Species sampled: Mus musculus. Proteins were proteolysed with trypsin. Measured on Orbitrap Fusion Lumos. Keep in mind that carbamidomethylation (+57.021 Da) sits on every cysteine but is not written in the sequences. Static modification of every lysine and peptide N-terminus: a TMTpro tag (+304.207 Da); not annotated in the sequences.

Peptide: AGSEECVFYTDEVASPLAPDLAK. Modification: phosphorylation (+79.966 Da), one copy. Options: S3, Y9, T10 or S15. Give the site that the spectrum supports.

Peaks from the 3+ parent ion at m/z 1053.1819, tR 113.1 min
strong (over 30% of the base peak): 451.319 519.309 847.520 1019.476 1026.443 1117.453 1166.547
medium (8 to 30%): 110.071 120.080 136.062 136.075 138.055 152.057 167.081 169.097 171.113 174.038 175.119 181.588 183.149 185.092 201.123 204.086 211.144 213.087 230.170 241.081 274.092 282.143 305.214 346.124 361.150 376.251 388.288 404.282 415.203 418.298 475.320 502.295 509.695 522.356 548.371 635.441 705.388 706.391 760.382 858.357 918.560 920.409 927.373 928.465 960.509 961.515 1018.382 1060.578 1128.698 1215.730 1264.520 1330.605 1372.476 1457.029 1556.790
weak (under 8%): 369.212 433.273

With the modification at S3, the peptide reads AGS(+79.97)EECVFYTDEVASPLAPDLAK. Supporting ion data: b5 at 858.357, b6 at 1018.382 and b7 at 1117.453. Fit: S3, not Y9. It is S3, and not T10, that fits b5 at 858.357, b6 at 1018.382 and b7 at 1117.453. S3 fits b5 at 858.357, b6 at 1018.382 and b7 at 1117.453; the alternative, S15, fails to.

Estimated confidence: 99%
Explained peaks: 847.520 is y5, 451.319 is y1, 1117.453 is b7, 1019.476 is b7-H3PO4, 1166.547 is b8-H3PO4, 120.080 is immonium F, 920.409 is b6-H3PO4, 522.356 is y2, 305.214 is tag ion, 635.441 is y3, 136.075 is immonium Y, 376.251 is b1, 211.144 is PL internal, 1018.382 is b6, 1128.698 is y8, 183.149 is PL-CO internal, 346.124 is TDE internal, 858.357 is b5, 1264.520 is b8, 213.087 is PD internal, 502.295 is b3-H3PO4, 169.097 is AP internal, 167.081 is SP-H2O internal, 918.560 is y6, 760.382 is b5-H3PO4, 1215.730 is y9, 185.092 is SP internal, 171.113 is VA internal, 369.212 is ASPL internal, 433.273 is b2